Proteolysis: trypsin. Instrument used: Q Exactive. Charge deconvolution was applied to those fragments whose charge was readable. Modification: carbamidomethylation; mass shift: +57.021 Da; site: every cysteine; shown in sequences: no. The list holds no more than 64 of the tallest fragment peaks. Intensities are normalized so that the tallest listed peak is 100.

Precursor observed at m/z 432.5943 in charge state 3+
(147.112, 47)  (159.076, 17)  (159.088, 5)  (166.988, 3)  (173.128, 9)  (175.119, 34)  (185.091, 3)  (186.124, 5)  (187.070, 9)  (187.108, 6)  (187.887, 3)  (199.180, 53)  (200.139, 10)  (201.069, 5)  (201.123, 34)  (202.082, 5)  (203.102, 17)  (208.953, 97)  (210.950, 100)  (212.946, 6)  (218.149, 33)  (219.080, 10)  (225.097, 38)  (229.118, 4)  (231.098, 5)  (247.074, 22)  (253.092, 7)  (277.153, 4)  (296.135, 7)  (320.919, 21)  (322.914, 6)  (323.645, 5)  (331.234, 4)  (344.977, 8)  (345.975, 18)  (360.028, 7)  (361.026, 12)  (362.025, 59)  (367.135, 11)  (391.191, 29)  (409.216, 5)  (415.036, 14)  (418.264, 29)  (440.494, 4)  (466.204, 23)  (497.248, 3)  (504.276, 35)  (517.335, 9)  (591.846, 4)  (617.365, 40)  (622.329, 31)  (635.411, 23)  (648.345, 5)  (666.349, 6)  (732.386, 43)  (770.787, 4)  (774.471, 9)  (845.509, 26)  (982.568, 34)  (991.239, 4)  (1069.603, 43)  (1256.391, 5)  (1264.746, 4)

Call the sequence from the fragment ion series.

Converting the precursor at m/z 432.5943 (3+) to neutral mass gives 1294.761 Da.

With water plus a proton (19.018) as the starting point, the y ladder from the C-terminus reads:
y1 147.112: +128.094 = K
y2 218.149: +71.037 = A
y3 331.234: +113.085 = L/I
y4 418.264: +87.030 = S
y5 517.335: +99.071 = V
y(n) 774.471: +257.136 = a gap consistent with A + W, or E + K, or R + T
y(n) 845.509: +71.038 = A
y(n) 982.568: +137.059 = H
y(n) 1069.603: +87.035 = S
Step from the final y ion to the whole peptide (MH+): 226.17 = maybe L/I + L/I

The steps fix [226.17]SHA[257.136]VSLAK, where a mass stands for residues that they leave open. Mass does not tell L from I, so L stands for either.

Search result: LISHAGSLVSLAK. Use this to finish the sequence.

226.17: LI, 226.168 by calculation
257.136: GSL, 257.138 by calculation
Whole peptide: calculated 1294.761 Da, measured 1294.761.

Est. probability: 99%
Assignments: [(147.112, "y1"), (199.180, "a2"), (200.139, "y2-H2O"), (201.123, "y2-NH3"), (218.149, "y2"), (296.135, "int SHA"), (331.234, "y3"), (409.216, "int ISHA"), (418.264, "y4"), (517.335, "y5"), (591.846, "y12 2+"), (648.345, "b7-H2O"), (774.471, "y8"), (845.509, "y9"), (982.568, "y10"), (1069.603, "y11")]